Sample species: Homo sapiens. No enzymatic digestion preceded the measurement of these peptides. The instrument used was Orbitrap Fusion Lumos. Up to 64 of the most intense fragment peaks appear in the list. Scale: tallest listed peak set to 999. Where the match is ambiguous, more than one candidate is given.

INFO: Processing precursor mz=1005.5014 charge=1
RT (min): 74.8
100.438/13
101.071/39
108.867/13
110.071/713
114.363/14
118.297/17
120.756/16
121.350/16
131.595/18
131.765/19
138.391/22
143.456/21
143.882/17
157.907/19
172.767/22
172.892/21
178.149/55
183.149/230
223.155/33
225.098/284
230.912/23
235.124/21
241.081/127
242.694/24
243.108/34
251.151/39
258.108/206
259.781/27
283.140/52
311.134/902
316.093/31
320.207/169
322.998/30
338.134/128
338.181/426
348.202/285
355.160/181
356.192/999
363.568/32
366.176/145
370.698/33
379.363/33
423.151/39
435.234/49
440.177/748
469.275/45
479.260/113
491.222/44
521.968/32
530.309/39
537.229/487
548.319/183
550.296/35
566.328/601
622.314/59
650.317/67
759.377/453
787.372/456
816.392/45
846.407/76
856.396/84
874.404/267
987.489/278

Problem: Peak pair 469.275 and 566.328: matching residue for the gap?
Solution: The residue matching the gap of 97.053 is proline (P), residue mass 97.053.

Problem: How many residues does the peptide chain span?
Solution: The peptide is 9 residues long.

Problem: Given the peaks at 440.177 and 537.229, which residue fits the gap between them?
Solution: It works out to 97.052, which fits proline (P) (residue mass 97.053).

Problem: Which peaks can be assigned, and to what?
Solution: [(356.192, "y3"), (469.275, "y4"), (566.328, "y5"), (311.134, "b3"), (440.177, "b4"), (537.229, "b5"), (650.317, "b6"), (787.372, "b7"), (874.404, "b8"), (338.181, "y3-H2O"), (548.319, "y5-H2O"), (423.151, "b4-NH3"), (856.396, "b8-H2O"), (283.140, "a3"), (622.314, "a6"), (759.377, "a7"), (846.407, "a8"), (987.489, "precursor-H2O"), (223.155, "int(LH-CO)"), (225.098, "int(HS)"), (251.151, "int(LH)"), (258.108, "int(QE)"), (348.202, "int(PLH)"), (355.160, "int(QEP)"), (435.234, "int(PLHS)"), (101.071, "Imm-Q"), (110.071, "Imm-H")]

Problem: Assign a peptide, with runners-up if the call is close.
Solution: [Gln->pyro-Glu]-QAQEPLHSL - 0.99

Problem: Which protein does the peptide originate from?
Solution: Phospholipid-transporting ATPase ABCA7 (ABCA7, Q8IZY2), residues 175 to 183.

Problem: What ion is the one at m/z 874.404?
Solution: The peak at m/z 874.404 comes from b8, that is, the first 8 residues (QAQEPLHS), charge 1+.